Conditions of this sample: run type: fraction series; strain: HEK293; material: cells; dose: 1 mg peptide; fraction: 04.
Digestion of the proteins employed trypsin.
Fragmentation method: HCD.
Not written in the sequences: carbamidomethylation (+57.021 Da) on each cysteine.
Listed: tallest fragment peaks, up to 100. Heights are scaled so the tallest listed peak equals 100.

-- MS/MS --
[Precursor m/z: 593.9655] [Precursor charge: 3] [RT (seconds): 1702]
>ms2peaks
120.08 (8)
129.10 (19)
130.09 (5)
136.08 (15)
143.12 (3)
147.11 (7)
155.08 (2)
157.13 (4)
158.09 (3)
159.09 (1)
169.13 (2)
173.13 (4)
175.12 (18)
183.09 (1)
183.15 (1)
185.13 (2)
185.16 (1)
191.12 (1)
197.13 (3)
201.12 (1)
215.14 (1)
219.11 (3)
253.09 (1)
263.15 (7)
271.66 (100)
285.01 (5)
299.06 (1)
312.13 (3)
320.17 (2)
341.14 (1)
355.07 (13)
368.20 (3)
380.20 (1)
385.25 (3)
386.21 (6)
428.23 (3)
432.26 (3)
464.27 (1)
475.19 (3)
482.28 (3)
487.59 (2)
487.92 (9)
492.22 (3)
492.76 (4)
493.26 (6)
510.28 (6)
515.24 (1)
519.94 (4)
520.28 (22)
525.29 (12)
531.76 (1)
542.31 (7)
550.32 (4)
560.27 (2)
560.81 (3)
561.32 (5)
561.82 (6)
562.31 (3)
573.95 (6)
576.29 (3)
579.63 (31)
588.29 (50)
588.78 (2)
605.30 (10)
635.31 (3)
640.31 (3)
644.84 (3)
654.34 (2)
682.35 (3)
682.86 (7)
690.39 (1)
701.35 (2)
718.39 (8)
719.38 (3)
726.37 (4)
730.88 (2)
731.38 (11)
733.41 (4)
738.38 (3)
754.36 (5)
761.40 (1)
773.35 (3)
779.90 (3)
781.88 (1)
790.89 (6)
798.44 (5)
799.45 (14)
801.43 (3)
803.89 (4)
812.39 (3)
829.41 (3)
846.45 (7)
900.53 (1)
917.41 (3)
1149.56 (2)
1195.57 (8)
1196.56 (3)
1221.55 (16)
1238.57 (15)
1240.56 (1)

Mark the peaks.
175.12 = y1+ | 542.31 = y4+ | 271.66 = y4++ | 531.76 = y8++ | 588.29 = y9++ | 644.84 = y10++ | 726.37 = y11++ | 790.89 = y12++ | 492.22 = b3+ | 605.30 = b4+ | 718.39 = b5+ | 846.45 = b6+ | 1238.57 = b9+ | 158.09 = y1-NH3+ | 428.23 = y3-NH3+ | 525.29 = y4-NH3+ | 263.15 = y4-NH3++ | 640.31 = y5-NH3+ | 320.17 = y5-H2O++ | 754.36 = y6-NH3+ | 917.41 = y7-NH3+ | 781.88 = y12-H2O++ | 312.13 = b2-NH3+ | 475.19 = b3-NH3+ | 701.35 = b5-NH3+ | 829.41 = b6-NH3+ | 1221.55 = b9-NH3+ | 690.39 = a5+ | 368.20 = int PNR | 136.08 = imm Y

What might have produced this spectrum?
{"[+43.0058]-REYLLQYNDPNRR": "near certain"}